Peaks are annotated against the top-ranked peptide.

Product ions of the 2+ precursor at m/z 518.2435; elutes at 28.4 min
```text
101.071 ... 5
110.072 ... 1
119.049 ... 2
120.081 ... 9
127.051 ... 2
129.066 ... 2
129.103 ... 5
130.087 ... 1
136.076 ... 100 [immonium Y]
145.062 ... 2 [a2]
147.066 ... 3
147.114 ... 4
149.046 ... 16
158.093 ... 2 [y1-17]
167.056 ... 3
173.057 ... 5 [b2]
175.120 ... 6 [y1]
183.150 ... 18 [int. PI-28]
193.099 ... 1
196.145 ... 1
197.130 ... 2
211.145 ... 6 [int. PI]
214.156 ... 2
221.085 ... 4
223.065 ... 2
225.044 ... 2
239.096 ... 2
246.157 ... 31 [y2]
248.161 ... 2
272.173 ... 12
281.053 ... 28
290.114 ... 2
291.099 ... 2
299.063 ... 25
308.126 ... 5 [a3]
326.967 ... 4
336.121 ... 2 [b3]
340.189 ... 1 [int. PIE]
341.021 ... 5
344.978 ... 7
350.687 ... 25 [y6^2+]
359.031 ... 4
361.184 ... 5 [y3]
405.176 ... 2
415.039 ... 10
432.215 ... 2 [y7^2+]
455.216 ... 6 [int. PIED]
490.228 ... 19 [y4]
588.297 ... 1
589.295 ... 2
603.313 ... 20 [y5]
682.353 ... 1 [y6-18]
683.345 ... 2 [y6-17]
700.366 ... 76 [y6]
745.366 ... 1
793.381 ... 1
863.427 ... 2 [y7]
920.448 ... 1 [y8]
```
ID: N[Deamidated]GYPIEDAR (prob. 99%)
PTMs: deamidation on N1; Calculated monoisotopic mass: 1034.4669 Da; Error: +5.4 ppm; Matched intensity: 66%; From protein: Large ribosomal subunit protein bL27m (MRP7, P12687); Residues: 207-215; Organism: Saccharomyces cerevisiae; Neutral mass: 1034.472 Da; Residues the ladder does not order: none

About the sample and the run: Species: Saccharomyces cerevisiae. Recorded for this sample: material: mitochondria; genotype: wild type; method: Orbitrap Exploris 480, DDA positive mode. Digested with trypsin. The fragmentation method was HCD.